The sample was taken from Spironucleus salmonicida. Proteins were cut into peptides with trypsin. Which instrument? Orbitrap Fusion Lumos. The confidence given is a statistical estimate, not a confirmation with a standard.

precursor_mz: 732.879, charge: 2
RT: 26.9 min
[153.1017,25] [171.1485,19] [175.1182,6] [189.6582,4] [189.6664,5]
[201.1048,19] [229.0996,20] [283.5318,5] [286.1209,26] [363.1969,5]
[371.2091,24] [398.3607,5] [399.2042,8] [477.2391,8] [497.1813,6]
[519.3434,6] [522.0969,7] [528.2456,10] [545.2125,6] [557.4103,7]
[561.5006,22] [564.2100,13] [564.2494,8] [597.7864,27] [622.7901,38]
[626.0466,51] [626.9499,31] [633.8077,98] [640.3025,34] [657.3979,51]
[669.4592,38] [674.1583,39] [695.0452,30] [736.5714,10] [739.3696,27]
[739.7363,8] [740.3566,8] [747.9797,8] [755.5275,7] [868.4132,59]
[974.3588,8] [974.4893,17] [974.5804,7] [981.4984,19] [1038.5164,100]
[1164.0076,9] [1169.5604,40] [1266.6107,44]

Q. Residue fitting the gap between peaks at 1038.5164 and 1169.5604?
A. The two peaks differ by 131.0440; this matches methionine (M), residue mass 131.0405.

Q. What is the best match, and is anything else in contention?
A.
* VVPMGIEVYNSTR | 99%

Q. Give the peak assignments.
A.
- y1, 175.1182
- y3, 363.1969
- y4, 477.2391
- y5, 640.3025
- y6, 739.3696
- y7, 868.4132
- y8, 981.4984
- y9, 1038.5164
- y10, 1169.5604
- y11, 1266.6107
- y11^2+, 633.8077
- a2, 171.1485
- internal-PM-CO, 201.1048
- internal-PM, 229.0996
- internal-PMG, 286.1209
- internal-PMGI, 399.2042
- internal-PMGIE, 528.2456